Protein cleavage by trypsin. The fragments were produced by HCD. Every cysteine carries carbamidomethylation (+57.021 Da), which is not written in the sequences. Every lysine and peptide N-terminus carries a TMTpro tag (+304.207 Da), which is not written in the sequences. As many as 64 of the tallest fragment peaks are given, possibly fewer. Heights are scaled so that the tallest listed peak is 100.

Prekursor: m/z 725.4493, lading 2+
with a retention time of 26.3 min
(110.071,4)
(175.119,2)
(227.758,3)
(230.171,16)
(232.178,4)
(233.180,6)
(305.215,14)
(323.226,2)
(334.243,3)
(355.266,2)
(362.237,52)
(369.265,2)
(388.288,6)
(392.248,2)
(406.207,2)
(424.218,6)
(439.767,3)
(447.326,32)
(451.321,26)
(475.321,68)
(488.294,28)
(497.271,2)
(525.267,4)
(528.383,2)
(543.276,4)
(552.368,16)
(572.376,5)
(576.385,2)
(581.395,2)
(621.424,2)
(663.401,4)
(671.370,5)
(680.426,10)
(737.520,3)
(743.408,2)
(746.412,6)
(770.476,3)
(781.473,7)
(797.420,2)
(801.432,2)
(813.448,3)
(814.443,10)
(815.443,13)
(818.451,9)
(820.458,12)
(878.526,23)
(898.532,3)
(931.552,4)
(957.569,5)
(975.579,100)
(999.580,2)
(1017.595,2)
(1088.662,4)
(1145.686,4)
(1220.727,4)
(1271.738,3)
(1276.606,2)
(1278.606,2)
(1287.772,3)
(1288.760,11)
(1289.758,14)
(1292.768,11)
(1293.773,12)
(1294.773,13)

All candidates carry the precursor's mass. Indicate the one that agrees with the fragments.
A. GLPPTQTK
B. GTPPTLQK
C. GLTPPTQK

Answer: A
Matched fragment ions of the b and y series: 15 for A, 4 for B and 9 for C.

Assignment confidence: 0.99
Fragment assignments: {"y6": 975.579, "b2": 475.321, "b1": 362.237, "a2": 447.326, "y6++": 488.294, "y1": 451.321, "y5": 878.526, "y2": 552.368, "cleaved tag": 305.215, "y3": 680.426, "y4": 781.473, "internal PPTQ": 424.218, "b3": 572.376, "y6-H2O": 957.569, "internal PPTQT": 525.267, "y7": 1088.662, "y3-NH3": 663.401, "b5": 770.476, "b6": 898.532, "a1": 334.243, "y5++": 439.767, "b7": 999.580}